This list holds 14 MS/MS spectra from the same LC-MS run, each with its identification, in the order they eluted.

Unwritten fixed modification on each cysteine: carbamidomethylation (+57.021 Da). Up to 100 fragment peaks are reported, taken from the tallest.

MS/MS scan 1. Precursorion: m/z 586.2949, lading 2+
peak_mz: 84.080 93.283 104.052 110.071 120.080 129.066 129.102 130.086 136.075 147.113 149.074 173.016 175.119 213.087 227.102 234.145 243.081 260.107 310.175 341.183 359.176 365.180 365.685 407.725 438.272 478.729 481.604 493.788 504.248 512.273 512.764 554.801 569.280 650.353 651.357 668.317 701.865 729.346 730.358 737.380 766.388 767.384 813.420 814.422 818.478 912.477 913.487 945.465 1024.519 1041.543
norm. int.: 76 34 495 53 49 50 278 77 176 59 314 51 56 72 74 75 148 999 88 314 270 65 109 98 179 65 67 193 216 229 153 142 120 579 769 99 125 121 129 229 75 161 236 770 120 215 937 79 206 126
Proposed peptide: MQVYPDKYK
Conf.: almost certain, 99%
Peak identities:
immonium K-NH3 84.080
immonium M 104.052
y1-H2O 129.102
y1-NH3 130.086
immonium Y 136.075
y1 147.113
b2-NH3 243.081
b2 260.107
y2 310.175
PDK internal 341.183
b3 359.176
y3 438.272
YPDK internal 504.248
y5 650.353
y6 813.420
y7 912.477

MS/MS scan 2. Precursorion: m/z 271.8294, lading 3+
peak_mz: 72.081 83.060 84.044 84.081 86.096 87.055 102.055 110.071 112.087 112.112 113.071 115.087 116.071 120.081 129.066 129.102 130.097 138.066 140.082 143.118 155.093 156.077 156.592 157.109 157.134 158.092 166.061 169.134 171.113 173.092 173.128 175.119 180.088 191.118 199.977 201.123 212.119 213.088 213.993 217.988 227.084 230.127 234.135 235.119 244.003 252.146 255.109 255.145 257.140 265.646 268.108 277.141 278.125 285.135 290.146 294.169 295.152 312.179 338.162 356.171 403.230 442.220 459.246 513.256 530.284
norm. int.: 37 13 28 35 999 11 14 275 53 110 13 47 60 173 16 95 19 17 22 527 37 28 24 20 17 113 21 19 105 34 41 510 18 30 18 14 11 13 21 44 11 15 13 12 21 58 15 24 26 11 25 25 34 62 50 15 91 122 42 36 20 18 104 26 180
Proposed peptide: LGLAFHR
Conf.: almost certain, 99%
Peak identities:
immonium L/I 86.096
immonium H 110.071
immonium R-NH3 112.087
immonium F 120.081
a2 143.118
y2++ 156.592
y1-H2O 157.109
y1-NH3 158.092
b2 171.113
y1 175.119
y3++ 230.127
y6+++ 234.135
FH-CO internal 257.140
y4++ 265.646
FH internal 285.135
y2-H2O 294.169
y2-NH3 295.152
y2 312.179
AFH internal 356.171
y3-NH3 442.220
y3 459.246
y4-NH3 513.256
y4 530.284

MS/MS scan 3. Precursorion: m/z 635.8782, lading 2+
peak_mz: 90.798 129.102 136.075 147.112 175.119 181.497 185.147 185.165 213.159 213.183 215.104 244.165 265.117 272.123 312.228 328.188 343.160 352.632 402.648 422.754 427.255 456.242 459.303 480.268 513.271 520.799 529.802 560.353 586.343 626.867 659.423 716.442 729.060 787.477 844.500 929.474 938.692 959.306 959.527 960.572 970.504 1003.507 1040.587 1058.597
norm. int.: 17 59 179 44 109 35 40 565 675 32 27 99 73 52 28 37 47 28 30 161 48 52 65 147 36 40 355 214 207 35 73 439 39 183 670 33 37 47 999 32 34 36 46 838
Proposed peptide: VLSAAAPTKREK
Conf.: highly likely, 90%
Peak identities:
y1-H2O 129.102
y1 147.112
a2 185.165
b2 213.159
y10-H2O++ 520.799
y10++ 529.802
y4 560.353
y11++ 586.343
parent-H2O++ 626.867
y10-H2O 1040.587
y10 1058.597

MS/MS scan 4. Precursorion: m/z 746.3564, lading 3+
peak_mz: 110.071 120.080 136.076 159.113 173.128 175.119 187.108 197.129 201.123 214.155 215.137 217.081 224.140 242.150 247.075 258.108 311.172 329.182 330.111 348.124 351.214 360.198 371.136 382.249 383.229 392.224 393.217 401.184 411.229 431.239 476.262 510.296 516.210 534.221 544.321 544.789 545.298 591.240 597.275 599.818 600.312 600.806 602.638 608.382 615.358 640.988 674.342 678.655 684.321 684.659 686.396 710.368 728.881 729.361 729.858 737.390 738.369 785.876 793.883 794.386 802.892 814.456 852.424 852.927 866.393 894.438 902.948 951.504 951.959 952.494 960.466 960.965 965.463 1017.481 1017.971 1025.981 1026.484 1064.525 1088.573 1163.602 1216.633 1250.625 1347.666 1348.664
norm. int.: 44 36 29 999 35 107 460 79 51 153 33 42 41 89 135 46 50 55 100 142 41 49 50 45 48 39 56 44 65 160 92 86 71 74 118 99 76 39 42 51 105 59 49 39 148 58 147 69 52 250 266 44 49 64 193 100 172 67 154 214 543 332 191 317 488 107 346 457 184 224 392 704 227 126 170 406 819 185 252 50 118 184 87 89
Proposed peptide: SVMDTVEQMQHHQAAIAANR
Conf.: almost certain, 99%
Peak identities:
immonium H 110.071
a2 159.113
TV-CO internal 173.128
y1 175.119
b2 187.108
TV internal 201.123
DT internal 217.081
MD internal 247.075
EQ internal 258.108
MDT-H2O internal 330.111
MDT internal 348.124
y3 360.198
y4 431.239
y9++ 476.262
b5-H2O 516.210
b5 534.221
y5 544.321
y10++ 544.789
y11-NH3++ 600.312
y6 615.358
y12++ 674.342
y18+++ 684.321
y7 686.396
y13-NH3++ 729.858
y13++ 738.369
y14-H2O++ 793.883
y14-NH3++ 794.386
y14++ 802.892
y8 814.456
y15++ 852.424
y15++ isotope 852.927
y16-NH3++ 894.438
y16++ 902.948
y9 951.504
y17-NH3++ 951.959
y17++ 960.466
y17++ isotope 960.965
y18-NH3++ 1017.481
y18++ 1025.981
y18++ isotope 1026.484
y10 1088.573
y11 1216.633
y12 1347.666
y12 isotope 1348.664

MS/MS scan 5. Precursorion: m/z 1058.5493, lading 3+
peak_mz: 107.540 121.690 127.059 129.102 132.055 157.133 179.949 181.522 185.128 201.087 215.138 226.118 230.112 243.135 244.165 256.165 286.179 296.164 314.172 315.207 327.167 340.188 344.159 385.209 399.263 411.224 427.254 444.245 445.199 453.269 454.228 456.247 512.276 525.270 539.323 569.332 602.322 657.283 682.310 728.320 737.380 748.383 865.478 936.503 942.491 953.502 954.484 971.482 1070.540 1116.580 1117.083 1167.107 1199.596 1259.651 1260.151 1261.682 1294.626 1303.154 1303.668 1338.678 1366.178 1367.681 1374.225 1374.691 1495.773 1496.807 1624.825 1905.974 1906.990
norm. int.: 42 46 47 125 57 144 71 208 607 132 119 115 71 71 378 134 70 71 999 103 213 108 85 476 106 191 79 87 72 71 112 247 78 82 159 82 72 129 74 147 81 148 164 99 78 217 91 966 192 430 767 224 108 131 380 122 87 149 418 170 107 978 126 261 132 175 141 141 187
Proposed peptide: IAEIAASGQTPQTPALEKPAEVPGTNSAEAPK
Conf.: almost certain, 99%
Peak identities:
y1-H2O 129.102
a2 157.133
b2 185.128
AE internal 201.087
EI-CO internal 215.138
PQ internal 226.118
QT internal 230.112
EI internal 243.135
y2 244.165
IAA internal 256.165
a3 286.179
b3-H2O 296.164
b3 314.172
y3 315.207
QTP internal 327.167
ASGQ internal 344.159
AEIA internal 385.209
a4 399.263
PALE internal 411.224
b4 427.254
y4 444.245
PALEK internal 539.323
b6 569.332
y6 602.322
y15++ 748.383
b10 942.491
y19++ 953.502
y10 971.482
y11 1070.540
y22++ 1116.580
y22++ isotope 1117.083
y23++ 1167.107
y12 1199.596
y25++ 1259.651
y25++ isotope 1260.151
y26-NH3++ 1294.626
y26++ 1303.154
y27++ 1338.678
y14 1367.681
y15 1495.773
y16 1624.825
y19 1905.974
y19 isotope 1906.990

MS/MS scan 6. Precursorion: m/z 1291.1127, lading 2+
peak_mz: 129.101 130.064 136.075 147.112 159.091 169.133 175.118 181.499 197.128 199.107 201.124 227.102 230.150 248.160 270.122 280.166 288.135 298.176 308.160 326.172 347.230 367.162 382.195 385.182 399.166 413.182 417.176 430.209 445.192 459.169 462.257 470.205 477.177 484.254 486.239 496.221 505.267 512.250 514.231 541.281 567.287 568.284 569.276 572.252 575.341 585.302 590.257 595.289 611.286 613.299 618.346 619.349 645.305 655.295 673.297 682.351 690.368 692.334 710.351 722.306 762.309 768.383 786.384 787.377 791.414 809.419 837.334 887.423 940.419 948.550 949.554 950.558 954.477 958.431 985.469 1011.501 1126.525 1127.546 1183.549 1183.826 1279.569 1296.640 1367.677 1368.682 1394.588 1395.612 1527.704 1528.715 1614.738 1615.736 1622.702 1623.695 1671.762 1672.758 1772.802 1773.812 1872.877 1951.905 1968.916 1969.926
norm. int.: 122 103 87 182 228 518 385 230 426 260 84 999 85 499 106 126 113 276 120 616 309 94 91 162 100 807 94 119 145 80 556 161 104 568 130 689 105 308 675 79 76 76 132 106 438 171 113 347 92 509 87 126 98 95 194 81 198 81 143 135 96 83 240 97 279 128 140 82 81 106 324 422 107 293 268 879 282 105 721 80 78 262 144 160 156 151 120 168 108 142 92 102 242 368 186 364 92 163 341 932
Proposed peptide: VPEWTPVTGSCALGDGYTDIDVTK
Conf.: almost certain, 99%
Peak identities:
y1-H2O 129.101
immonium Y 136.075
y1 147.112
immonium W 159.091
a2 169.133
b2 197.128
TP internal 199.107
VT internal 201.124
PE internal 227.102
y2-H2O 230.150
y2 248.160
WT-H2O internal 270.122
WT internal 288.135
a3 298.176
b3-H2O 308.160
b3 326.172
y3 347.230
EWT-H2O internal 399.166
PEW internal 413.182
EWT internal 417.176
TDID internal 445.192
y4 462.257
a4 484.254
b4 512.250
PEWT internal 514.231
y5 575.341
a5 585.302
b5-H2O 595.289
PEWTP internal 611.286
b5 613.299
y6 690.368
b6-H2O 692.334
b6 710.351
y7 791.414
b7 809.419
y8 954.477
y9 1011.501
y10 1126.525
y11 1183.549
y12 1296.640
y13 1367.677
y13 isotope 1368.682
y14 1527.704
y14 isotope 1528.715
y15 1614.738
y15 isotope 1615.736
y16 1671.762
y16 isotope 1672.758
y17 1772.802
y17 isotope 1773.812
y19-NH3 1951.905
y19 1968.916

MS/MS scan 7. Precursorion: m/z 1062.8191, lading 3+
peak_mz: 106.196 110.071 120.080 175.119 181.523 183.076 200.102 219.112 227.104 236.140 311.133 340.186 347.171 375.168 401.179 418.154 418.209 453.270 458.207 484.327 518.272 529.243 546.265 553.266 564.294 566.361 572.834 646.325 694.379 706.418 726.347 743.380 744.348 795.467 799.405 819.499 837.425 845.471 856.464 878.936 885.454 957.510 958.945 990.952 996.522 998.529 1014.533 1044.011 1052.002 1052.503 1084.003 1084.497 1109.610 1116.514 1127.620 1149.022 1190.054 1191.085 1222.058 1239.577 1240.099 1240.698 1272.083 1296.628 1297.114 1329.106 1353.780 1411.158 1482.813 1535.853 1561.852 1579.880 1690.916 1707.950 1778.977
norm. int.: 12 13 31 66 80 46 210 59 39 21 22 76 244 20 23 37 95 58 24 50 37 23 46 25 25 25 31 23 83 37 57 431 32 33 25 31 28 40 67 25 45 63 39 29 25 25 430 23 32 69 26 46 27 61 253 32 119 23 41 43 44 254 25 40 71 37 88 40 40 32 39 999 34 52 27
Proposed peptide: SSQDLNVFEWCM[Oxidation]GNDQDYNNRIPIVR
Conf.: highly likely, 90%
Peak identities:
immonium F 120.080
y1 175.119
b4 418.154
y4 484.327
y9++ 572.834
y11++ 694.379
b7-H2O 726.347
y12-NH3++ 743.380
b7 744.348
y14++ 837.425
y16++ 990.952
y17-CH4SO++ 1052.002
y17-CH4SO++ isotope 1052.503
y17++ 1084.003
y17++ isotope 1084.497
y9-NH3 1127.620
y19-CH4SO++ 1190.054
y19++ 1222.058

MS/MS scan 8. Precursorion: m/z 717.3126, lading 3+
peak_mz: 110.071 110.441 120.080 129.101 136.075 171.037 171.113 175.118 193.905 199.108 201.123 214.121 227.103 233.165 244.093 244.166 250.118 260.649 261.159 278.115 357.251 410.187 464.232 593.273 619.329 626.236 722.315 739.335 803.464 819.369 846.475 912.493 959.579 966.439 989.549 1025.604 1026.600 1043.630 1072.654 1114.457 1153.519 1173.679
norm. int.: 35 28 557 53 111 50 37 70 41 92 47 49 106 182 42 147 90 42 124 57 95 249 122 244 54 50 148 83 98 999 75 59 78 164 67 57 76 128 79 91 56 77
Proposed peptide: LFYDEAMQDAFPEEGTMR
Conf.: highly likely, 90%
Peak identities:
immonium F 120.080
immonium Y 136.075
y1 175.118
PE-CO internal 199.108
PE internal 227.103
a2 233.165
QD internal 244.093
b2 261.159
y7++ 410.187
y4 464.232
y5 593.273
y6 722.315
b6 739.335
y7 819.369
y8 966.439

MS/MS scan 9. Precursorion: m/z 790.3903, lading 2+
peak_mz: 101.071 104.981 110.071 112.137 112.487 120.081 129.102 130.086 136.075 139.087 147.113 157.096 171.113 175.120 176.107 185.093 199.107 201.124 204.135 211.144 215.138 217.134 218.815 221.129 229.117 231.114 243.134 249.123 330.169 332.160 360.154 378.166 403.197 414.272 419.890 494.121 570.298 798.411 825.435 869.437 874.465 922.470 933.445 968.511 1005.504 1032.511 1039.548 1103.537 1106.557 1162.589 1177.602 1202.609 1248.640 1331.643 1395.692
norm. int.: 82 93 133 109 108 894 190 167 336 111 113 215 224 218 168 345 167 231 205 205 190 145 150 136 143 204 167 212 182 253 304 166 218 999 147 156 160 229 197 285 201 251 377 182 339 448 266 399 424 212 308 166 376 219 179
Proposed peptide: FTEVAVAYEYLM[Oxidation]K
Conf.: almost certain, 99%
Peak identities:
immonium F 120.081
y1-H2O 129.102
y1-NH3 130.086
immonium Y 136.075
y1 147.113
a2 221.129
b2-H2O 231.114
b2 249.123
b3-H2O 360.154
b3 378.166
y4 570.298
y7-CH4SO 869.437
y7 933.445
y8-CH4SO 968.511
y8 1032.511
y9-CH4SO 1039.548
y9 1103.537
y10 1202.609
y11 1331.643

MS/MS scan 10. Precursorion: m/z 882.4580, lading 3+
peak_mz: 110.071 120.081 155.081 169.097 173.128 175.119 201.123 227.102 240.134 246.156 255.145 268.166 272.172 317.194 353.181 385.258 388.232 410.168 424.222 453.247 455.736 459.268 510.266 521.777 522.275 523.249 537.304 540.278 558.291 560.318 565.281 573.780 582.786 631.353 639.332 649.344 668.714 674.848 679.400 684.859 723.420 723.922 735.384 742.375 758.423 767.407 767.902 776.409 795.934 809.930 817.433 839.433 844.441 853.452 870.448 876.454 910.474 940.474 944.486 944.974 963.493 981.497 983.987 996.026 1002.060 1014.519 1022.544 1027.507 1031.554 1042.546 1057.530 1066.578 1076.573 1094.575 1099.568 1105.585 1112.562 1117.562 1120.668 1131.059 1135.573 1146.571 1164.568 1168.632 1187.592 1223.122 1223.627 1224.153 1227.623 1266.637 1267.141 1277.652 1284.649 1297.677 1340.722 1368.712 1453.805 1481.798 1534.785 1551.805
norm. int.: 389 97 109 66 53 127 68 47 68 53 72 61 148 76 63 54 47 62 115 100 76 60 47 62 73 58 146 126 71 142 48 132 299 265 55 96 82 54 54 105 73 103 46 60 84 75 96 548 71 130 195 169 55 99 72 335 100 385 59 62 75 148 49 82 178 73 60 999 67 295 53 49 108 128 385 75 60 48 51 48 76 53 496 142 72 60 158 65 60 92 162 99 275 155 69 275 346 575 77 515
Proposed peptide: LSSTNVRPALEEALHSTCFFLPR
Conf.: almost certain, 99%
Peak identities:
immonium H 110.071
immonium F 120.081
PA internal 169.097
a2 173.128
y1 175.119
b2 201.123
y2-NH3 255.145
y2 272.172
y3 385.258
y9-H2O++ 573.780
y9++ 582.786
y10++ 639.332
b12++ 649.344
y11++ 674.848
y5 679.400
b13++ 684.859
b7 758.423
b15++ 809.930
y6 839.433
b16-H2O++ 844.441
b16++ 853.452
parent-H2O+++ 876.454
y7 940.474
y16++ 944.486
b18++ 983.987
y17++ 1022.544
y8 1027.507
b19++ 1057.530
b20++ 1131.059
y9-H2O 1146.571
y9 1164.568
b11 1168.632
b21++ 1187.592
y21++ 1223.122
y21++ isotope 1223.627
b22-NH3++ 1227.623
y22++ 1266.637
y22++ isotope 1267.141
y10 1277.652
b12 1297.677
a13 1340.722
b13 1368.712
a14 1453.805
b14 1481.798
Probable co-eluting peptide: QGTASLPSPAAIPGLGQGPQWATAAAAR (3+), giving y2 246.156, y3 317.194, y4 388.232, y5 459.268, b6 558.291, y6 560.318, y7 631.353, b8 742.375, y8 817.433, b11 981.497, y10 1042.546, y11 1099.568, y13 1284.649, y16 1551.805

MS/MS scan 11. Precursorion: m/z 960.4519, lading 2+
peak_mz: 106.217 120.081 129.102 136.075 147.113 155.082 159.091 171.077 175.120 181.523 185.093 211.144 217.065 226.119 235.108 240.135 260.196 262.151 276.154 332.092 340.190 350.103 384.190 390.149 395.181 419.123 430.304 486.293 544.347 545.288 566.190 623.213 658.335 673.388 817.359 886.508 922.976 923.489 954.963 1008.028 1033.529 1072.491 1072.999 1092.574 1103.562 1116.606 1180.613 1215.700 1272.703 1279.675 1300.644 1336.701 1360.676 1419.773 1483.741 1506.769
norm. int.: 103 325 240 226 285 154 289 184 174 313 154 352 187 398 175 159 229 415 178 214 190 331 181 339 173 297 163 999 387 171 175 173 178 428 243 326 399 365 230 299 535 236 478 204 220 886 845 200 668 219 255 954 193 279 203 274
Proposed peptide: DSM[Oxidation]SFGVFM[Oxidation]NVENGLLK
Conf.: almost certain, 99%
Peak identities:
immonium F 120.081
y1-H2O 129.102
y1 147.113
y2 260.196
b3-H2O 332.092
b3 350.103
b4-H2O 419.123
y4 430.304
y5 544.347
b5-H2O 566.190
b6-H2O 623.213
y6 673.388
y8 886.508
y9 1033.529
y10-CH4SO 1116.606
y10 1180.613
y12-CH4SO 1272.703
y11 1279.675
y12 1336.701
y13-CH4SO 1419.773
y13 1483.741

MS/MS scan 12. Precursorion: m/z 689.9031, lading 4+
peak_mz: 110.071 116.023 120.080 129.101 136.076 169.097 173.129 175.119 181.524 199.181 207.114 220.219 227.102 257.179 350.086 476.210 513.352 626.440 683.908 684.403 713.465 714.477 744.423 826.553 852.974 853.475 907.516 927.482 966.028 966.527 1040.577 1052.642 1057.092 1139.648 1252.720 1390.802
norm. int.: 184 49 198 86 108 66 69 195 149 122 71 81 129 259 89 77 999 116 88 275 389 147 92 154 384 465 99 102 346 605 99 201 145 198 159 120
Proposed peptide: LLTEHLGYLVLHPAFPEISLPIKR
Conf.: highly likely, 90%
Peak identities:
immonium H 110.071
immonium F 120.080
immonium Y 136.076
PA internal 169.097
y1 175.119
a2 199.181
PE internal 227.102
y4++ 257.179
y4 513.352
y5 626.440
y12++ 684.403
y6 713.465
y13-NH3++ 744.423
y7 826.553
b15++ 852.974
b15++ isotope 853.475
b8 927.482
b17++ 966.028
b17++ isotope 966.527
b9 1040.577
y9 1052.642
b19-H2O++ 1057.092
b10 1139.648
b11 1252.720

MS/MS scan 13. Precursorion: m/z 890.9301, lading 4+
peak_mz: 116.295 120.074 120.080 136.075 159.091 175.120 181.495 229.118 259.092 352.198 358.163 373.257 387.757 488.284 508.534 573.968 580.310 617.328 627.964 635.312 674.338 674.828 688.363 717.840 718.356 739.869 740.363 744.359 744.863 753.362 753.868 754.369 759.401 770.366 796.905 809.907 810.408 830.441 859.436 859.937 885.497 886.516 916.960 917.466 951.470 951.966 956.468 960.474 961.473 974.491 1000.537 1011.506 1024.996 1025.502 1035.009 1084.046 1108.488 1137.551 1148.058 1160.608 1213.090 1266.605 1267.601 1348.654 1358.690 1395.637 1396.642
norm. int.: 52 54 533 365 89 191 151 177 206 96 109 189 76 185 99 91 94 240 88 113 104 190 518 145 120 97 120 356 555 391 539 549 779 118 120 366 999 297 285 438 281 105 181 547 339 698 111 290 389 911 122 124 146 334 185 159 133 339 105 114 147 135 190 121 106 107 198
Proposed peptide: TLHAGITHENLCSAIVDSFVEEYGSAAAEDVVR
Conf.: almost certain, 99%
Peak identities:
immonium F 120.080
immonium Y 136.075
y1 175.120
VE internal 229.118
EE internal 259.092
b3 352.198
VEE internal 358.163
y3 373.257
y4 488.284
y5 617.328
b12++ 674.338
y6 688.363
b13++ 717.840
b14-H2O++ 744.359
b14-H2O++ isotope 744.863
b14++ 753.362
b14++ isotope 753.868
b14++ 2nd isotope 754.369
y7 759.401
b15++ 809.907
y8 830.441
b16++ 859.436
b16++ isotope 859.937
b17++ 916.960
y9 917.466
b18-H2O++ 951.470
b18-NH3++ 951.966
y10-H2O 956.468
y10 974.491
b19-H2O++ 1024.996
b19-NH3++ 1025.502
y11 1137.551
b21++ 1148.058
y12 1266.605
y12 isotope 1267.601
y13 1395.637

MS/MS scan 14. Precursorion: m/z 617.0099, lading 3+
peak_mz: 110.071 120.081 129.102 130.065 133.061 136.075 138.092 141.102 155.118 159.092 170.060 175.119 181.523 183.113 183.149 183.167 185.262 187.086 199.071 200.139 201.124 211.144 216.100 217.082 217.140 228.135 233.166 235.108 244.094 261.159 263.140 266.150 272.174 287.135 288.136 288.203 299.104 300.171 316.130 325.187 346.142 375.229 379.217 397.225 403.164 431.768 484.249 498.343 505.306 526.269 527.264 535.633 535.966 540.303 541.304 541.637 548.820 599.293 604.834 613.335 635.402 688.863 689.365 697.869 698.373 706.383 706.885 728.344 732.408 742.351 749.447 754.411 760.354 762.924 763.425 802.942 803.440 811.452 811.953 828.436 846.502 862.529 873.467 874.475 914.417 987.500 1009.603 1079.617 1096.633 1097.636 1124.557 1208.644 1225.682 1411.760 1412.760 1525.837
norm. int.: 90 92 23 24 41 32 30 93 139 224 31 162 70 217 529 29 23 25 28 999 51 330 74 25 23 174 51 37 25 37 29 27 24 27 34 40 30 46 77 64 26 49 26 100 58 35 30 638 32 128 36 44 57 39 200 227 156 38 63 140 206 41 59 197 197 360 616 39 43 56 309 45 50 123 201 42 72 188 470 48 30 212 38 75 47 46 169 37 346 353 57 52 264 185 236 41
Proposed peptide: NLPLWESFLNHPLLR
Conf.: almost certain, 99%
Peak identities:
immonium H 110.071
immonium F 120.081
immonium W 159.092
y1 175.119
LP-CO internal 183.149
ES-H2O internal 199.071
a2 200.139
LP internal 211.144
ES internal 217.082
b2 228.135
FL-CO internal 233.166
SF internal 235.108
FL internal 261.159
WE-CO internal 288.136
y2 288.203
LW internal 300.171
WE internal 316.130
b3 325.187
y6++ 375.229
PLW internal 397.225
WES internal 403.164
y7++ 431.768
y4 498.343
y8++ 505.306
PLWE internal 526.269
y9-NH3++ 540.303
y13+++ 541.304
y13+++ isotope 541.637
y9++ 548.820
y10-NH3++ 604.834
y10++ 613.335
y5 635.402
y11-NH3++ 697.869
y11-NH3++ isotope 698.373
y11++ 706.383
y11++ isotope 706.885
y6 749.447
y12-NH3++ 754.411
y12++ 762.924
y12++ isotope 763.425
y13-NH3++ 802.942
y13-NH3++ isotope 803.440
y13++ 811.452
y7 862.529
b8 987.500
y8 1009.603
y9-NH3 1079.617
y9 1096.633
y9 isotope 1097.636
y10-NH3 1208.644
y10 1225.682
y11 1411.760
y11 isotope 1412.760

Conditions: The sample material stems from Toxoplasma gondii ME49. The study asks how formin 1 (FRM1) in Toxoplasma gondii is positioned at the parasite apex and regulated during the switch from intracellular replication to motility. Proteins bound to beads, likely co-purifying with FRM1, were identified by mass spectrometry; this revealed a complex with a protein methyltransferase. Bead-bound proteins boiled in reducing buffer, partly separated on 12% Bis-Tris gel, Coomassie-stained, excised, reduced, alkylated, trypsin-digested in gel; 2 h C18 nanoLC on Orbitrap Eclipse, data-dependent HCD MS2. Experimental condition: strain: ME49; extract: in-gel tryptic digest. Enzymatic digestion was performed using trypsin. Which instrument? Orbitrap Eclipse.